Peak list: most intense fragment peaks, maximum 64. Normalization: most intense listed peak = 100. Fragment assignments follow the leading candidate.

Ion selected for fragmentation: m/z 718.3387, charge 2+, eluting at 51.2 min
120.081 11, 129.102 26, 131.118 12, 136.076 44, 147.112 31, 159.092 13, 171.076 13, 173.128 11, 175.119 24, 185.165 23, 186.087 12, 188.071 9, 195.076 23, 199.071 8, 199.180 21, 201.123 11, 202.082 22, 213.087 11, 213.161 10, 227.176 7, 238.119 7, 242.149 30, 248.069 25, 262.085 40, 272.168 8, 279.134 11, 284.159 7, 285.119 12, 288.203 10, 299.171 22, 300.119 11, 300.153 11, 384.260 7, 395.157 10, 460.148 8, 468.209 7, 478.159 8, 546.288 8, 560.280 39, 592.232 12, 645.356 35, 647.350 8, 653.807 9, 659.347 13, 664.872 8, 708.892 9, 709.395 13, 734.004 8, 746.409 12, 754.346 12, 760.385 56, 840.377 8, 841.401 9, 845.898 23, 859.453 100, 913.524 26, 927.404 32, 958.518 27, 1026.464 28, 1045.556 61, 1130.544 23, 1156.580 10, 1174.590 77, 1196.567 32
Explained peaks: {"y1+": 175.119, "b2+": 262.085, "y2+": 288.203, "b4-H2O+": 460.148, "b4+": 478.159, "y4+": 546.288, "y5+": 645.356, "y6+": 760.385, "y7+": 859.453, "y8+": 958.518, "y9+": 1045.556, "y10-H2O+": 1156.580, "y10+": 1174.590}
Peptide candidates:
  TC(+57.02)ESVVDVEELR | very high, 99%
Molecular formula: C58H98N16O24S | Calculated mass: 1434.6661 Da | Share of listed intensity explained: 36% | Bond coverage: 9 of 11 | Residues whose order the peaks leave open: T1-C2

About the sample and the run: Digestion protease: trypsin. Run on Q Exactive, fragmented with HCD.